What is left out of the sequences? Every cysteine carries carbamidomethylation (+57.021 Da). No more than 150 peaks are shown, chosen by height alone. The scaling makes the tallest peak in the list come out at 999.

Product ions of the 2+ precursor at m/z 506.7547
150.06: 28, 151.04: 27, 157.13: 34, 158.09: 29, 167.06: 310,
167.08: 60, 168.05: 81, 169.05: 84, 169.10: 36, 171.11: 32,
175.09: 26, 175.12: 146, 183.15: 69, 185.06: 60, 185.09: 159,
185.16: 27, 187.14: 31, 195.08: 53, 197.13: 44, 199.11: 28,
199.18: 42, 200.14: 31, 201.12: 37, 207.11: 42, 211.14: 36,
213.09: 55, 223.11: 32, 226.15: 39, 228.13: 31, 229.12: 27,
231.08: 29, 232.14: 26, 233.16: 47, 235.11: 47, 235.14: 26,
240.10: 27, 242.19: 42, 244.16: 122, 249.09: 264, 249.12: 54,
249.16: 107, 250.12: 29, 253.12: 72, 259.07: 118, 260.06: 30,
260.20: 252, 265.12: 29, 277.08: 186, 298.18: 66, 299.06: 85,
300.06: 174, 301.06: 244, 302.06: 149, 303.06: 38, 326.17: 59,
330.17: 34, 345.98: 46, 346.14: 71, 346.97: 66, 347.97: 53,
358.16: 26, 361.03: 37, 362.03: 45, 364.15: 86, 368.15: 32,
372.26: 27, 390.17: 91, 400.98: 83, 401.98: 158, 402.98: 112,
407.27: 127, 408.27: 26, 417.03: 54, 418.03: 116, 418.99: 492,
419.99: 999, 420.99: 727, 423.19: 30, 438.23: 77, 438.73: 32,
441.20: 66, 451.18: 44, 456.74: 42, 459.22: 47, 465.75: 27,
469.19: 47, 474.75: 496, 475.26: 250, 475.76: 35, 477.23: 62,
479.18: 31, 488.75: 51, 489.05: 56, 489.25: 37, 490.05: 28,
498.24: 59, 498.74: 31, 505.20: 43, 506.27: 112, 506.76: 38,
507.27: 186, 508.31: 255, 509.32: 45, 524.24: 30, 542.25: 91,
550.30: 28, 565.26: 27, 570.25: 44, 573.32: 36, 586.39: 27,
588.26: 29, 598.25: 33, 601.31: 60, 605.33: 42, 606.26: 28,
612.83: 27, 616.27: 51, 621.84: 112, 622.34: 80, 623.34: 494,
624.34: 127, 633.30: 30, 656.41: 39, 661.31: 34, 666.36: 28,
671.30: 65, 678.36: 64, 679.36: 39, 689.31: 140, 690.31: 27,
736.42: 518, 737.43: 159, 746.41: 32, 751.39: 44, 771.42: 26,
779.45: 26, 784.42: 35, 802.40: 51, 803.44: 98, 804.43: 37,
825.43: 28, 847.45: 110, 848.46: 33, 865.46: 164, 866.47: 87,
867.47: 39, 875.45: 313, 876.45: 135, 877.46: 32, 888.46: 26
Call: M(+15.99)ELDTFLK - confident, 99%
Molecular formula: C45H73N9O15S
Monoisotopic mass: 1011.4947 Da
Precursor mass error: +0.2 ppm
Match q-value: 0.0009
Source protein: ATP synthase subunit alpha (atp1, Q5M9V4)
Location: 495-502
Matched peaks: y6+ = 736.42, precursor-CH4SO++ = 474.75, y5+ = 623.34, a2+ = 249.09, y2+ = 260.20, precursor-CH4SO++ 13C = 475.26, b2+ = 277.08, y7+ = 865.46, y6+ 13C = 737.43, y3+ = 407.27, y5+ 13C = 624.34, b2-H2O+ = 259.07, y7-H2O+ = 847.45, b3+ = 390.17, b5-CH4SO+ = 542.25, y7+ 13C = 866.47, int(DTF) = 364.15, int(DTF-H2O) = 346.14, b4-CH4SO+ = 441.20, int(LDTF) = 477.23, precursor-NH3++ = 498.24, b3-CH4SO+ = 326.17, b2-CH4SO+ = 213.09, b7-CH4SO+ = 802.40, y5-H2O+ = 605.33, y2-H2O+ = 242.19, precursor-CH4SO++ 13C2 = 475.76, int(LDT) = 330.17, y7-H2O+ 13C = 848.46, precursor-NH3++ 13C = 498.74, int(ELD) = 358.16, y3+ 13C = 408.27

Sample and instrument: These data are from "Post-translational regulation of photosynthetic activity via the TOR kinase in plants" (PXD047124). The sample originates from Nicotiana benthamiana. Conditions of this sample: material: leaf; treatment: biotin labelling; time: 30 min; extract: streptavidin enrichment of biotinylated proteins. The proteins had been digested by trypsin. How were the spectra acquired? On Q Exactive, using HCD.